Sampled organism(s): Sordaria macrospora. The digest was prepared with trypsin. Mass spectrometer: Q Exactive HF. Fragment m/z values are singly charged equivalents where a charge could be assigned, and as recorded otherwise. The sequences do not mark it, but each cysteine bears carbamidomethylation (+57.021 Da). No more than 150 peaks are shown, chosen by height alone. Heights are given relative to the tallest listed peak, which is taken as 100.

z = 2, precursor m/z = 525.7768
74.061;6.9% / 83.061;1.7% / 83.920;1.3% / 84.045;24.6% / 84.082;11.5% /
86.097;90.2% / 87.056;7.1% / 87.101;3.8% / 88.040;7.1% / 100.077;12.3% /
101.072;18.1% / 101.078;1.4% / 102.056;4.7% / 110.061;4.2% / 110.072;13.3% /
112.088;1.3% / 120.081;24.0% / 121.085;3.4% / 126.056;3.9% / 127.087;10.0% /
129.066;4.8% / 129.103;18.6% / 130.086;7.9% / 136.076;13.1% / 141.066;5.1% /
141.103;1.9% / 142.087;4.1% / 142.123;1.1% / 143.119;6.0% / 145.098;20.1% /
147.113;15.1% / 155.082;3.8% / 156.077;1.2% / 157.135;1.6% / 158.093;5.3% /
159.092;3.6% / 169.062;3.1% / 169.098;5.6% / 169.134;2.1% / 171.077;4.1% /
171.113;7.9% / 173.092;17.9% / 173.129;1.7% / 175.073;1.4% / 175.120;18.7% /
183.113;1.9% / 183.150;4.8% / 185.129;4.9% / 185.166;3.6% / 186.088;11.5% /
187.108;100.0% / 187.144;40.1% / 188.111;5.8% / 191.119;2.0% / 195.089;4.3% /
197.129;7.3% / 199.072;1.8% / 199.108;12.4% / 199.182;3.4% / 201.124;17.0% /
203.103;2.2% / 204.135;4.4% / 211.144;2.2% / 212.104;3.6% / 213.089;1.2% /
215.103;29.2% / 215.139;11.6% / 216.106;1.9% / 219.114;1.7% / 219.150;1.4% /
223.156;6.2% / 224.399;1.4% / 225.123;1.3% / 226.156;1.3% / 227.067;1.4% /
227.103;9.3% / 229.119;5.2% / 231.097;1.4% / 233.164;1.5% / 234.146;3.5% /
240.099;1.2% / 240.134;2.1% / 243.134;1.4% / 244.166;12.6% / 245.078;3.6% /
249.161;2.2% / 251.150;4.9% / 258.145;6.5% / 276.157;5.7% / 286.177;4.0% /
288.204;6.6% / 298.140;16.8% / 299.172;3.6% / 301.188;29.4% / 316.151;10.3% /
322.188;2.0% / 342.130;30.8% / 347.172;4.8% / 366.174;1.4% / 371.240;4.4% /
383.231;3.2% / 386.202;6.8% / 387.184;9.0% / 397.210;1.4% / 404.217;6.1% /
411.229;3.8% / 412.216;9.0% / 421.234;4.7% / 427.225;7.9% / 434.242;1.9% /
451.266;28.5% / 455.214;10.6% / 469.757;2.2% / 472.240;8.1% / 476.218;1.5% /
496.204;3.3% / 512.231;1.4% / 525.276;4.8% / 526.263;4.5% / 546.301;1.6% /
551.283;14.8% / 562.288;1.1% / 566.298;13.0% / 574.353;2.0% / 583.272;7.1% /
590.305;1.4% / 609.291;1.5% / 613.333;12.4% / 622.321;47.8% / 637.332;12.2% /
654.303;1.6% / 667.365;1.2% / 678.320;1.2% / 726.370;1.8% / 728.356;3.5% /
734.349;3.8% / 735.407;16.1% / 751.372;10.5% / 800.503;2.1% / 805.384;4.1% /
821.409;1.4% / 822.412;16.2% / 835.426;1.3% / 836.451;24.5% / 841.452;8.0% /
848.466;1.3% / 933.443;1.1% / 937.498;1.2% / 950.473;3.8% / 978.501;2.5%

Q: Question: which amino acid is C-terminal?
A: Lysine, K.

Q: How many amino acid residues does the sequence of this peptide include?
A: It has 9 residues.

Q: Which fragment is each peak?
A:
- 187.11: a2
- 86.10: L/I immonium
- 622.32: y5
- 215.10: b2
- 84.05: E-H2O immonium
- 836.45: y7
- 120.08: F immonium
- 129.10: y1-H2O
- 101.07: Q immonium
- 298.14: b3-H2O
- 735.41: y6
- 147.11: y1
- 551.28: y4
- 84.08: K-NH3 immonium
- 316.15: b3
- 387.18: y3-NH3
- 130.09: y1-NH3
- 88.04: a1
- 74.06: T immonium
- 386.20: y3-H2O
- 258.15: y2-H2O
- 404.22: y3
- 188.11: a2 isotope
- 276.16: y2
- 347.17: int(AFQ)
- 102.06: E immonium
- 286.18: int(TIA)
- 87.10: L/I immonium isotope
- 411.23: b4-H2O
- 121.09: F immonium isotope
- 216.11: b2 isotope
- 476.22: int(AFQE)

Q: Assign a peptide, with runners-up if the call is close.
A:
- DVTIAFQEK - high

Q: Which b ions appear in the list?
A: b2 and b3.

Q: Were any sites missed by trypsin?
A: None.

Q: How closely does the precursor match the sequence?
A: m/z calculated: 525.7769. Resulting error: -0.3 ppm.

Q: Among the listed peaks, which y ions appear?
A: y1, y2, y3, y4, y5, y6 and y7.